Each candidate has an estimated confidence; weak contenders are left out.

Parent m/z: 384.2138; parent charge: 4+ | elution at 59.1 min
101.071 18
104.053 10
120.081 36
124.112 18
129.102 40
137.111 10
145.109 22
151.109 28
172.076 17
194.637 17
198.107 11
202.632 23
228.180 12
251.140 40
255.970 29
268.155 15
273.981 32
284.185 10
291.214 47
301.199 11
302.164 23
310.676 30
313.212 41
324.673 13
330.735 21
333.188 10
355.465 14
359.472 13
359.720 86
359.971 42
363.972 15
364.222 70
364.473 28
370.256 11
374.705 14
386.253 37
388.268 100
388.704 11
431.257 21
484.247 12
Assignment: [+144.1021]-RMS[+79.9663]FQK[+144.1021]PK[+144.1021]
Match probability: 99%
PTMs: an iTRAQ 4-plex tag on the N-terminus, phosphorylation on S3, an iTRAQ 4-plex tag on K6 and an iTRAQ 4-plex tag on K8 | Molecular formula: C57[13C]9H113N17[15N]3O17PS | Calculated mass: 1532.8264 Da | Mass error: -0.2 ppm | Intensity explained: 51% | Cleavages seen: 4 of 7 | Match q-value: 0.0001 | Taxon: Mus musculus | Precursor neutral mass: 1532.826 Da
Fragment assignments: 101.071 -> Q immonium | 104.053 -> M immonium | 120.081 -> F immonium | 145.109 -> intact tag | 151.109 -> b1++ | 194.637 -> y2++ | 251.140 -> b3-H3PO4++ | 291.214 -> y1 | 324.673 -> b4-H3PO4++ | 330.735 -> y3++ | 359.720 -> p-H3PO4++++ | 359.971 -> p-H3PO4++++ isotope | 370.256 -> y2-H2O | 386.253 -> y4-NH3++ | 388.268 -> y2 | 388.704 -> b5-H3PO4++

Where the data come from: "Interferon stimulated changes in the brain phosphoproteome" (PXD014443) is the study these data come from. The sample derives from Mus musculus. Sample details: material: primary astrocytes; extract: singly phosphorylated peptides; fraction: 2. For digestion, trypsin was used. Measurements were performed with Q Exactive as the instrument.